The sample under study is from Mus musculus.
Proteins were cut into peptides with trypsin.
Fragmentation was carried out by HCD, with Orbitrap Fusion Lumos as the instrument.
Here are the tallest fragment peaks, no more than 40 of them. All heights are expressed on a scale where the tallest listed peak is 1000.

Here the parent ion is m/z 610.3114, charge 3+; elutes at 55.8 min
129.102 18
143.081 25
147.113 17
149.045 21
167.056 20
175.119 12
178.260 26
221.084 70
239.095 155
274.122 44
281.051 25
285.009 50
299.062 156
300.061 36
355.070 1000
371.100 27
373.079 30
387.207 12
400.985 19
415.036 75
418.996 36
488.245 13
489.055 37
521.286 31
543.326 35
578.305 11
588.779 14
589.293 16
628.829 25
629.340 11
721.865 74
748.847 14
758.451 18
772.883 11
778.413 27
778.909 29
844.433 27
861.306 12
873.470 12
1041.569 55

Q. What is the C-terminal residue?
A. R, that is, arginine.

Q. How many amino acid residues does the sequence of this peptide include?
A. A total of 17 residues.

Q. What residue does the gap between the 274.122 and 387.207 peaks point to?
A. The gap comes to 113.085. The residue that fits is leucine or isoleucine (L/I), residue mass 113.084.

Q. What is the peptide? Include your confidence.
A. [Carbamyl]-VMLGETNPADSKPGTIR (85%); else another sequence or form (15%)

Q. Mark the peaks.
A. 143.081 b1, 175.119 y1, 274.122 b2, 387.207 b3, 521.286 y10++, 543.326 y5, 578.305 y11++, 628.829 y12++, 721.865 y14++, 758.451 y7, 778.413 y15++, 778.909 y15++ isotope, 873.470 y8, 1041.569 y10